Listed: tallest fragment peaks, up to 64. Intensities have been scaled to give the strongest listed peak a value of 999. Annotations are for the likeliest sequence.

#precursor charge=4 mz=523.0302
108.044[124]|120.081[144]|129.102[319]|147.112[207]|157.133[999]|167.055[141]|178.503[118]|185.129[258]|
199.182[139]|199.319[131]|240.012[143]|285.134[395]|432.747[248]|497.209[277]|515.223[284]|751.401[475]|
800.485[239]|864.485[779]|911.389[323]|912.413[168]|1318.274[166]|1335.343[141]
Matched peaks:
mz,ion
157.133,internal LA-CO
864.485,y7
751.401,y6
285.134,b2
911.389,b8-NH3
129.102,y1-H2O
515.223,b4
497.209,b4-H2O
185.129,internal LA
432.747,y7(2+)
800.485,y7-CH4SO
147.112,y1
120.081,imm(F)
Candidate: FHETLNEGLAILSEM[Oxidation]IKK
Conf.: 0.90
Other candidates: n/a
Modified residues: oxidation on M15; Molecular formula: C93H153N23O29S; Calculated monoisotopic mass: 2088.0925 Da; Error: -0.4 ppm; Residues whose order the peaks leave open: F1-H2, E3-T4, L5-I11, S13-K17

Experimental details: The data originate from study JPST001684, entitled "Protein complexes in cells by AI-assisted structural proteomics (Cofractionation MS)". The sample analysed here came from Bacillus subtilis subsp. subtilis str. 168. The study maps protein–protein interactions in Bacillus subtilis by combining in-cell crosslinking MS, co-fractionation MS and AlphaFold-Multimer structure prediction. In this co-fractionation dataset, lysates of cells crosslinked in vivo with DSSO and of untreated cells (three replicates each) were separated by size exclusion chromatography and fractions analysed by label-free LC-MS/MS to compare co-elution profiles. Sample conditions: strain: 168. Enzymatic digestion was performed using trypsin. The instrument in this experiment was Q Exactive.